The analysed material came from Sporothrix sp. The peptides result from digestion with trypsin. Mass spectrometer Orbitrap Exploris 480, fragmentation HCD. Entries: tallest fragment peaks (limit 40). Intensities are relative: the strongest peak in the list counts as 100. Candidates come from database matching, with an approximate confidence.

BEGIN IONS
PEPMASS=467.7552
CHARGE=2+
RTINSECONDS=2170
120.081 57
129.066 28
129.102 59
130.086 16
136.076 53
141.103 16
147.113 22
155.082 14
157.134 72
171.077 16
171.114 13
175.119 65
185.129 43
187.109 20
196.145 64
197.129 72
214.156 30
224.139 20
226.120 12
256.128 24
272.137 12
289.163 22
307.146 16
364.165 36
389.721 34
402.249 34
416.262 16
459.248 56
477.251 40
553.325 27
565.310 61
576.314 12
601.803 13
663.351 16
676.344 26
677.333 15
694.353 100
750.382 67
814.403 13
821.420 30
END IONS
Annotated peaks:
ion	m/z
y_1-H2O	129.102
y_1-NH3	130.086
y_1	147.113
a_2	157.134
b_2	185.129
y_2-NH3	187.109
y_3	307.146
y_4	364.165
precursor-NH3++	459.248
y_5	477.251
y_6	576.314
y_7	663.351
y_8	750.382
y_9	821.420
Likeliest peptide: LASSVLGCGK - 99%
Modified residues: none; Chemical formula: C39H71N11O13S; Backbone bonds with an ion: 8 of 9; Residues the ladder does not order: C8-G9